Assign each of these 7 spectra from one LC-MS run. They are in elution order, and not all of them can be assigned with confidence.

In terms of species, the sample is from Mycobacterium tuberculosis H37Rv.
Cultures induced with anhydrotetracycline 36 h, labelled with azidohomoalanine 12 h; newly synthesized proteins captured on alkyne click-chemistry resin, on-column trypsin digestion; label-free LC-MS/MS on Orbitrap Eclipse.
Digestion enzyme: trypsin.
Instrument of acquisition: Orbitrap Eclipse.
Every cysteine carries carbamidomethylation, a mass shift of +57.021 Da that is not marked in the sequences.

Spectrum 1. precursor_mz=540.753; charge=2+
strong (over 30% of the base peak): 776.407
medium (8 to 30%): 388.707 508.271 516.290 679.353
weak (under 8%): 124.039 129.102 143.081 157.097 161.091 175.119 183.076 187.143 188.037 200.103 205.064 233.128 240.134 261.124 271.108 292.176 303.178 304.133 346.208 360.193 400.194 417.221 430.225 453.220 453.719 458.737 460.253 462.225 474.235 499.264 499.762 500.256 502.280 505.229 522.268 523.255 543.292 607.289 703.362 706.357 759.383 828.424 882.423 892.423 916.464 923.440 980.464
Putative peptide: STGEVM[Oxidation]GIDR [good, 90%]
Share of listed intensity explained: 7% | Backbone bonds with an ion: 5 of 9
Peak assignments:
175.119  y1
892.423  y8
607.289  y5
828.424  y8-CH4SO
706.357  y6
460.253  y4
543.292  y5-CH4SO
161.091  a2
Another precursor seems to contribute: VGM[Oxidation]PYVNQR [z=2] - b2 157.097, y2 303.178, b3 304.133, y3 417.221, y4 516.290, y5 679.353, y6 776.407, y7 923.440, y8 980.464

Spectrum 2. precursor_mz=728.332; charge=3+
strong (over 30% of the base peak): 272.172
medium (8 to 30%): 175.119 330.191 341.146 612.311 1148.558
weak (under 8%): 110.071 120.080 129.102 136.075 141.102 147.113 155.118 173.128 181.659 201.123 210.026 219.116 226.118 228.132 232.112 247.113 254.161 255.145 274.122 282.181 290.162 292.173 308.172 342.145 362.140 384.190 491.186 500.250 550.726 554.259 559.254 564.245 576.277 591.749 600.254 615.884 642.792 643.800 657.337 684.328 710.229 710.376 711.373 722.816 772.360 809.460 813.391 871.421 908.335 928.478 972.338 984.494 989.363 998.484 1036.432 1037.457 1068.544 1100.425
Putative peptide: M[Oxidation]VDEHGGDDKVLCVPAGDPR [firm, 99%]
Share of listed intensity explained: 63% | Backbone bonds with an ion: 11 of 19
Peak assignments:
272.172  y2
341.146  internal PAGD
612.311  y6
175.119  y1
110.071  imm. H
255.145  y2-NH3
219.116  a2
871.421  y8
711.373  y7
972.338  b9
984.494  y9
362.140  b3
600.254  b11++
908.335  b9-CH4SO
1036.432  b10-CH4SO
274.122  internal LC
564.245  b5-CH4SO
550.726  b10++
247.113  b2
254.161  y2-H2O
491.186  b4
591.749  b11-NH3++
1100.425  b10
226.118  internal PAG

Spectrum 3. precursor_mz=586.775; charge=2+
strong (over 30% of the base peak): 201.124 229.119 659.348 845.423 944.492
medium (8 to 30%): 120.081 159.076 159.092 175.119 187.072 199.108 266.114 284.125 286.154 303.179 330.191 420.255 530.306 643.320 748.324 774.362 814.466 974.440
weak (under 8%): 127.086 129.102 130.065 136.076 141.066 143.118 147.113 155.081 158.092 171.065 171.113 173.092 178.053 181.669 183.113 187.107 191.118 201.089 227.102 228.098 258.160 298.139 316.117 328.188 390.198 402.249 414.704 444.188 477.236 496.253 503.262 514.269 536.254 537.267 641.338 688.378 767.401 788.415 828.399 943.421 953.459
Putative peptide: TPEAMFSYAR [good, 90%]
Share of listed intensity explained: 14% | Backbone bonds with an ion: 6 of 9
Peak assignments:
175.119  y1
974.440  y8
643.320  y5
774.362  y6
120.081  imm. F
199.108  b2
171.113  a2
496.253  y4
136.076  imm. Y
536.254  y9++
158.092  y1-NH3
Another precursor seems to contribute: DIVWEQVQR [z=2] - b2 229.119, y2 303.179, b3 328.188, y3 402.249, b4 514.269, y4 530.306, y5 659.348, y6 845.423, y7 944.492

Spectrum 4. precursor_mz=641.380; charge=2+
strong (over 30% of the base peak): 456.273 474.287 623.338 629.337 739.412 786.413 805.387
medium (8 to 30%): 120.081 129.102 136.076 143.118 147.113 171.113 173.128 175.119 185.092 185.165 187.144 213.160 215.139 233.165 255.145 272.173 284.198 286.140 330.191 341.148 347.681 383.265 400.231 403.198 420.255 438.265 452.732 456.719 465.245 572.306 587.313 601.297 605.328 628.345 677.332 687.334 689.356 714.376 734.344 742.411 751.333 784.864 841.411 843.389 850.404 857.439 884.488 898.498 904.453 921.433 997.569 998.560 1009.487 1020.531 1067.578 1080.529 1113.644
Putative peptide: AVIVLPAGADTVR [firm, 99%]
Share of listed intensity explained: 18% | Backbone bonds with an ion: 6 of 12
Peak assignments:
786.413  y8
284.198  b3
175.119  y1
383.265  b4
601.297  y6-NH3
143.118  a2
171.113  b2
998.560  y10
689.356  y7
Another precursor seems to contribute: HVEVPDQVVAVGDDAM[Oxidation]VK [z=3] - y1 147.113, b4 465.245, y7 751.333, b7 805.387, b8 904.453, y9 921.433

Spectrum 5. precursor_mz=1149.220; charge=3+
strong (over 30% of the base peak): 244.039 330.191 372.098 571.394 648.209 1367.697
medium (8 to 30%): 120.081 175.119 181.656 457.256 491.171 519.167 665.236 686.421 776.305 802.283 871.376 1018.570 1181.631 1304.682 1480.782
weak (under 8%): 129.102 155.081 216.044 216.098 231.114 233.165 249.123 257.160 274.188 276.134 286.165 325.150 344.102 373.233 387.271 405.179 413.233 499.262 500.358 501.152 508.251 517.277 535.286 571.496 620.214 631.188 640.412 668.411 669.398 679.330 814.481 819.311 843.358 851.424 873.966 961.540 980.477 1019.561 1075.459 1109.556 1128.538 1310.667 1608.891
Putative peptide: FLSQNMM[Oxidation]AAEQFTGQPGSTVPVKETIEAFDR [speculative, 35%]; else FLSQNM[Oxidation]MAAEQFTGQPGSTVPVKETIEAFDR [speculative, 25%]; else none of these [tentative, 40%]
The peaks do not settle the modification site.
Peak assignments under the best match:
1304.682  y11
175.119  y1
120.081  imm. F
233.165  a2
508.251  y4
851.424  y7

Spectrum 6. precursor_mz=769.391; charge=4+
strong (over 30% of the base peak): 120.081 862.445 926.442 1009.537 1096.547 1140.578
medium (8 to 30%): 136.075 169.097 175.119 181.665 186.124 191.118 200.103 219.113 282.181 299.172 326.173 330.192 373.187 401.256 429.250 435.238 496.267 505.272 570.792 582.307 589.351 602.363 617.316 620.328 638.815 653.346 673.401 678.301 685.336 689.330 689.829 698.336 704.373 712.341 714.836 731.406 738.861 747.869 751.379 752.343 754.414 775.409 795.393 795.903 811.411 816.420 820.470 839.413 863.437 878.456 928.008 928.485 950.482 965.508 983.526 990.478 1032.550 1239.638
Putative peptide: AFTAVEEHQGPVEVLVSNAGLSADAFLM[Oxidation]R [good, 90%]
Share of listed intensity explained: 38% | Backbone bonds with an ion: 10 of 28
Peak assignments:
926.442  y8
120.081  imm. F
862.445  y8-CH4SO
1096.547  y10
191.118  a2
698.336  b13++
839.413  y7
653.346  y5
704.373  y6-CH4SO
738.861  b14-H2O++
1032.550  y10-CH4SO
175.119  y1
747.869  b14++
582.307  y4
689.829  b13-H2O++ iso1
689.330  b13-H2O++
775.409  y7-CH4SO
219.113  b2
373.187  b4-H2O
326.173  internal PVE
435.238  y3
589.351  y5-CH4SO

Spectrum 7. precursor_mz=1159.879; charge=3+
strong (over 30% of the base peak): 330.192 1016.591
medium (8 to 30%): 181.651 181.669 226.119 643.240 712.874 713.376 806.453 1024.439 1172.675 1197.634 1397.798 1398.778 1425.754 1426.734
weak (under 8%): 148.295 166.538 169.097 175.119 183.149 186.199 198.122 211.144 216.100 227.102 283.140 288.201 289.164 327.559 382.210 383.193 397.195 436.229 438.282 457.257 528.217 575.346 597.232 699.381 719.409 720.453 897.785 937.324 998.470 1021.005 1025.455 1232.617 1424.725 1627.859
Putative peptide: YCTPM[Oxidation]SQCPILAPEWDDPQGVPISGILFGGR [good, 90%]
Share of listed intensity explained: 40% | Backbone bonds with an ion: 9 of 30
Peak assignments:
1016.591  y10
1397.798  y14
643.240  internal PEWDD
806.453  y8
1172.675  y12
1627.859  y16
436.229  y4
289.164  y3
175.119  y1
382.210  internal PQGV
283.140  internal PQG
719.409  y7